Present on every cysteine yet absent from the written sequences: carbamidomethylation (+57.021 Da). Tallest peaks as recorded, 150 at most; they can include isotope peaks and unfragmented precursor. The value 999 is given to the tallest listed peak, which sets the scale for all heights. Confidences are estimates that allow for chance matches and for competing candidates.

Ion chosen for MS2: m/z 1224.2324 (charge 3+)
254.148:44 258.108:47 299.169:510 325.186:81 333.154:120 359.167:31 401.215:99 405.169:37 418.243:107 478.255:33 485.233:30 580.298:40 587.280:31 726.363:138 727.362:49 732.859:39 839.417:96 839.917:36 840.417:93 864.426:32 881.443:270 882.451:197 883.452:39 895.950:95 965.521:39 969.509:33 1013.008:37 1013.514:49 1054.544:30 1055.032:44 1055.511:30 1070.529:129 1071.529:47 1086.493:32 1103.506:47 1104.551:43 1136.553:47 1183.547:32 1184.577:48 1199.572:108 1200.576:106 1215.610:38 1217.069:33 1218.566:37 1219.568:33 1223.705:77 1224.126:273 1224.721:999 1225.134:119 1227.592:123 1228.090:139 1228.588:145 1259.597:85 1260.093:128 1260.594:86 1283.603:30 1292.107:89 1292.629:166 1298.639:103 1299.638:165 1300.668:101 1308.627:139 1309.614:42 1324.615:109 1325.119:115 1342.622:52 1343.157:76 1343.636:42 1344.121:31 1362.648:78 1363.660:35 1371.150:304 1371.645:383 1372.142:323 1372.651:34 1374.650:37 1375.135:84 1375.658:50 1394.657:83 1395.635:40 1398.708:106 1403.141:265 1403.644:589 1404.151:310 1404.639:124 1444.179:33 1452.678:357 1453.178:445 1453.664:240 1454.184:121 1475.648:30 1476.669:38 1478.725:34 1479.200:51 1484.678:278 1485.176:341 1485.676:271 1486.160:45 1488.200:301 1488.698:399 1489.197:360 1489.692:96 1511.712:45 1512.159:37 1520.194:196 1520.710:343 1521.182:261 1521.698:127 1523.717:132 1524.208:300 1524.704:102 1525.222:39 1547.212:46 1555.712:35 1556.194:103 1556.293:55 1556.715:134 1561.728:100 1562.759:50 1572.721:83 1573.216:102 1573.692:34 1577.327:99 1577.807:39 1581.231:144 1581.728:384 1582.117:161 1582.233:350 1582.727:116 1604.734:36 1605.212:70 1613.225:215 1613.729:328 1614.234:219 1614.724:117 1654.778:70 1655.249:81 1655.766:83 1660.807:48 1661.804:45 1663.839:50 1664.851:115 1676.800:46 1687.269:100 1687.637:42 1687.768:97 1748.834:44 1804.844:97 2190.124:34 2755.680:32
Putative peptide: INAFN[Deamidated]AAYGTESCVM[Oxidation]SFIVNRPSNEPGFYLER
Posterior probability: 98%
Mods: deamidation on N5 and oxidation on M15
Theoretical neutral mass: 3669.6868 Da
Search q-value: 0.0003
From protein: Multifunctional fusion protein (rbcS, Q9TK51)
Protein's organism: Phaeodactylum tricornutum
Residues whose order the peaks leave open: I1-A3, T10-E11, S12-M15, V19-N20, P22-E25, G27-F28, Y29-R32
Peak labels: 258.108: int. N[Deamidated]AA; 299.169: b3+; 333.154: int. NAF; 580.298: y4+; 732.859: y12++; 839.417: y14++; 839.917: y14++ M+1; 864.426: y7-NH3+; 881.443: y7+; 882.451: y7+ M+1; 883.452: y7+ M+2; 895.950: y15++; 969.509: y16++; 1013.008: y17++; 1013.514: y17++ M+1; 1218.566: p-NH3+++; 1227.592: y21-CH4SO++; 1228.090: y21-CH4SO++ M+1; 1228.588: y21-CH4SO++ M+2; 1259.597: y21++; 1260.093: y21++ M+1; 1260.594: y21++ M+2; 1308.627: y11+; 1371.150: y24-CH4SO++; 1371.645: y24-CH4SO++ M+1; 1372.142: y24-CH4SO++ M+2; 1372.651: y24-CH4SO++ M+3; 1374.650: y23++; 1394.657: y24-NH3++; 1395.635: b25++; 1403.141: y24++; 1403.644: y24++ M+1; 1404.151: y24++ M+2; 1444.179: b26++; 1452.678: y25-CH4SO++; 1453.178: y25-CH4SO++ M+1; 1475.648: y25-H2O++; 1484.678: y25++; 1485.176: y25++ M+1; 1485.676: y25++ M+2; 1488.200: y26-CH4SO++; 1488.698: y26-CH4SO++ M+1; 1489.197: y26-CH4SO++ M+2; 1489.692: y26-CH4SO++ M+3; 1511.712: y26-NH3++; 1520.194: y26++; 1523.717: y27-CH4SO++; 1524.208: y27-CH4SO++ M+1; 1524.704: y27-CH4SO++ M+2; 1547.212: y27-NH3++; 1555.712: y27++; 1561.728: y13-NH3+; 1581.231: y28-CH4SO++; 1581.728: y28-CH4SO++ M+1; 1582.233: y28-CH4SO++ M+2; 1582.727: y28-CH4SO++ M+3; 1604.734: y28-NH3++; 1613.225: y28++; 1613.729: y28++ M+1; 1614.234: y28++ M+2; 1614.724: y28++ M+3; 1660.807: y14-NH3+; 1661.804: y14-NH3+ M+1

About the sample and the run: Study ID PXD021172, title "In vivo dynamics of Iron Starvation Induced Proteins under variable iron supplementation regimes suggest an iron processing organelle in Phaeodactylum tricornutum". The sample under study is from Phaeodactylum tricornutum. Experimental condition: material: cells. Cleaved with trypsin. Data acquired on Q Exactive Plus.